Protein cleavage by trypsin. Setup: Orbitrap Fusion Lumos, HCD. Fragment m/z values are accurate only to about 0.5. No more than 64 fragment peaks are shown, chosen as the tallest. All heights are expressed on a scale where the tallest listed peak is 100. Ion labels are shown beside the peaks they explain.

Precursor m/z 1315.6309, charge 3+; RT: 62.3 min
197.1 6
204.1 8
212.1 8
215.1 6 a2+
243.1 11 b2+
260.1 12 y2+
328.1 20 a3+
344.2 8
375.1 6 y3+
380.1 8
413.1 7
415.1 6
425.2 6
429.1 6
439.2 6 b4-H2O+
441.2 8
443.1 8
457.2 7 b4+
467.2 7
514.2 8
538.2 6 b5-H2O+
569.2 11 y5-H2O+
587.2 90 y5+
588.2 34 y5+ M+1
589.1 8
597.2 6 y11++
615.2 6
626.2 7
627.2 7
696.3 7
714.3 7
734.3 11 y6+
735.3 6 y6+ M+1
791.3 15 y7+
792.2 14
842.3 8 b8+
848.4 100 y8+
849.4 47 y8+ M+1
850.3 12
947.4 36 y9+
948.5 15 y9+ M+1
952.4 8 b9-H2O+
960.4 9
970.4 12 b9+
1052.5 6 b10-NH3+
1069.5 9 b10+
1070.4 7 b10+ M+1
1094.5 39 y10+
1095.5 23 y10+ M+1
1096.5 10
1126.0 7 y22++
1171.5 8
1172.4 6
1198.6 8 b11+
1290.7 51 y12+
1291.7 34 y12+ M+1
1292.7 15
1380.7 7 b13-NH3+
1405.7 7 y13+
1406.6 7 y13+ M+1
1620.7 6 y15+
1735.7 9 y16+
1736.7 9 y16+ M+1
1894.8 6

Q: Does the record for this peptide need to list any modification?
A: None.

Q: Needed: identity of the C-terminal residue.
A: K, lysine.

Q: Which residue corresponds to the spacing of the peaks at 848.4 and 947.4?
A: Gap 99.0: valine (V), residue mass 99.1.

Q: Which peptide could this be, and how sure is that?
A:
* IELTVDGNQVEAQSPNPASTSADTNDPVFVGGFPDDLK	99%

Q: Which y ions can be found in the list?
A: y2, y3, y5, y6, y7, y8, y9, y10, y11, y12, y13, y15, y16 and y22.

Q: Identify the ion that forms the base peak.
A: The peak at m/z 848.4 belongs to y8+, i.e. the last 8 residues (GGFPDDLK), charge 1+.

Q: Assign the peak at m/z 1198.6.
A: m/z 1198.6 represents b11+, namely the first 11 residues (IELTVDGNQVE), charge 1+.